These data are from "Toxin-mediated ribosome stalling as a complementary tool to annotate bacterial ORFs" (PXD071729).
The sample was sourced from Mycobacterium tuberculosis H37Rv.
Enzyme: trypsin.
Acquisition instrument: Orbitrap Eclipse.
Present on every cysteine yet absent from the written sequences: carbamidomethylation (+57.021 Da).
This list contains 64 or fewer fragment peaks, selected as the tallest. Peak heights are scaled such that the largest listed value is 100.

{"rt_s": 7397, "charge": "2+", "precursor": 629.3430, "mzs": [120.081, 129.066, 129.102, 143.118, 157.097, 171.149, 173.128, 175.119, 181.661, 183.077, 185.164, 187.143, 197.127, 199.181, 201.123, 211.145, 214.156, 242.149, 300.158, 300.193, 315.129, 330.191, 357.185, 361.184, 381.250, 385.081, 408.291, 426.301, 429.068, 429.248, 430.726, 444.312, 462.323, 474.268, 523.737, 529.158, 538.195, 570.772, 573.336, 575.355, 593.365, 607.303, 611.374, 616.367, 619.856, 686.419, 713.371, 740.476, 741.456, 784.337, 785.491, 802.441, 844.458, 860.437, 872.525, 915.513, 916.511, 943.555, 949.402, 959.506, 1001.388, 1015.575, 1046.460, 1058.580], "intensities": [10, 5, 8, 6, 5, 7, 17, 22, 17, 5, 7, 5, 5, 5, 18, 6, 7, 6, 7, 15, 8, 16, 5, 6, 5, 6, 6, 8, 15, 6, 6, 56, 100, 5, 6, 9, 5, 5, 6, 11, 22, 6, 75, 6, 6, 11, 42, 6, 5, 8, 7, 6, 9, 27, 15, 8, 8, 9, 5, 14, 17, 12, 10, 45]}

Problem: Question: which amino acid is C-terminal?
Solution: Arginine (R).

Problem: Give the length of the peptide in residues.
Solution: Residues: 12.

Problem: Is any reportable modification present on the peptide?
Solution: No reportable modification.

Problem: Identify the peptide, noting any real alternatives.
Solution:
- AQDASVLVIGER - high, 99%

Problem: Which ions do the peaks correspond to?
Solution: 175.119: y1+, 183.077: b2-NH3+, 315.129: b3+, 361.184: y3+, 474.268: y4+, 573.336: y5+, 686.419: y6+, 785.491: y7+, 872.525: y8+, 943.555: y9+, 1058.580: y10+

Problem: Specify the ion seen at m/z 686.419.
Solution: m/z 686.419 = y6+; the last 6 residues (LVIGER), charge 1+.

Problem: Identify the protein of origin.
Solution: Methionine synthase (metH, O33259), residues 338 to 349.